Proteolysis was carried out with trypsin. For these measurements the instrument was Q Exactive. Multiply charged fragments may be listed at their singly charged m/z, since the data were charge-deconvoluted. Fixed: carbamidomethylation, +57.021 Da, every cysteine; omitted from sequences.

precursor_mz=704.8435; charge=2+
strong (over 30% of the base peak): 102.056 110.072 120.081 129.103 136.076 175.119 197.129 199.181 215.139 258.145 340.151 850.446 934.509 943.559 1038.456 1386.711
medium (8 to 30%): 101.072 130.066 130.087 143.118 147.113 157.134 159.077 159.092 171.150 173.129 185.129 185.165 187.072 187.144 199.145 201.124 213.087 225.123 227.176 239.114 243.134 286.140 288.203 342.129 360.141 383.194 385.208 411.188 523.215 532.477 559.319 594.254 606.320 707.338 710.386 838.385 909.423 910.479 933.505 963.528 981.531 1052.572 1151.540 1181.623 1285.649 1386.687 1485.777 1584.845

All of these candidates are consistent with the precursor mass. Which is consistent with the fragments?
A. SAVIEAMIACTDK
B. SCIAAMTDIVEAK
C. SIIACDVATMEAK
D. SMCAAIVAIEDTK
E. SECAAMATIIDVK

SAVIEAMIACTDK, listed as A. In terms of matched b and y ions, the counts are 10 for A, 1 for B, 2 for C, 1 for D and 1 for E.

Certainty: confident, 99%
Identified fragments:
- y1-H2O, 129.103
- Imm-E, 102.056
- b3, 258.145
- y9, 1038.456
- y7-NH3^2+, 411.188
- y1, 147.113
- b2, 159.077
- y5, 594.254
- y10, 1151.540
- y6, 707.338
- y7, 838.385
- y1-NH3, 130.087
- y8, 909.423
- y4, 523.215